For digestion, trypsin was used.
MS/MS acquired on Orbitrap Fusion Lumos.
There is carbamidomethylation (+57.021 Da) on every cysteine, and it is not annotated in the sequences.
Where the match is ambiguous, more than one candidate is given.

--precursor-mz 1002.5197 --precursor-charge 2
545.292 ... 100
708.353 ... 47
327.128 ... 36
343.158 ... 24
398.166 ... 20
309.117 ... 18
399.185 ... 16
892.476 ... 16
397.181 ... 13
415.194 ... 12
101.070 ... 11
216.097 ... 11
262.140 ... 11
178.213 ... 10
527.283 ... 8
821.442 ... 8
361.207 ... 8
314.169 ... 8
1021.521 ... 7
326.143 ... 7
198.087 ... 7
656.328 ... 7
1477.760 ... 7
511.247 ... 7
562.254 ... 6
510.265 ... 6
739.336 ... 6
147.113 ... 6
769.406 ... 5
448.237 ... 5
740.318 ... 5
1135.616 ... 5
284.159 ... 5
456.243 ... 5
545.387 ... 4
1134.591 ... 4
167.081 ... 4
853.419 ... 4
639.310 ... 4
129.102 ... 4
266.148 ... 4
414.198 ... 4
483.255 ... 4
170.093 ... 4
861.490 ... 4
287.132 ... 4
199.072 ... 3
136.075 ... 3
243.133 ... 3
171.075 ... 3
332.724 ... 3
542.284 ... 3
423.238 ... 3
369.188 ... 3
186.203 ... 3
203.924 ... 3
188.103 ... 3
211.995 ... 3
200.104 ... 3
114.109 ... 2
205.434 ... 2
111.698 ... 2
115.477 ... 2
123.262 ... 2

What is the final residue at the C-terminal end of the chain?
Lysine, symbol K.

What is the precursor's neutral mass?
Evaluating 2 × (m/z − 1.00728) gives 2003.025 Da.

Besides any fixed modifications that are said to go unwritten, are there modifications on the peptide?
No, there is none to report.

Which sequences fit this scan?
QSQAINDLLEAIYPSVDK
Chance of being right: 99%
Other candidates: -

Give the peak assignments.
147.113,y1
262.140,y2
361.207,y3
448.237,y4
545.292,y5
708.353,y6
821.442,y7
892.476,y8
1021.521,y9
1134.591,y10
216.097,b2
415.194,b4
129.102,y1-18
527.283,y5-18
198.087,b2-18
199.072,b2-17
326.143,b3-18
327.128,b3-17
397.181,b4-18
398.166,b4-17
510.265,b5-18
511.247,b5-17
739.336,b7-18
740.318,b7-17
101.070,a1
188.103,a2
200.104,internal QA
243.133,internal LE
266.148,internal PSV-18
284.159,internal PSV
287.132,internal SQA
314.169,internal LEA
343.158,internal IND
399.185,internal PSVD
414.198,internal AIND
456.243,internal INDL
136.075,imm(Y)

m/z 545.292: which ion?
The peak at m/z 545.292 is assigned to y5, which represents the last 5 residues (PSVDK), charge 1+.

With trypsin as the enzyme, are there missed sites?
It has none.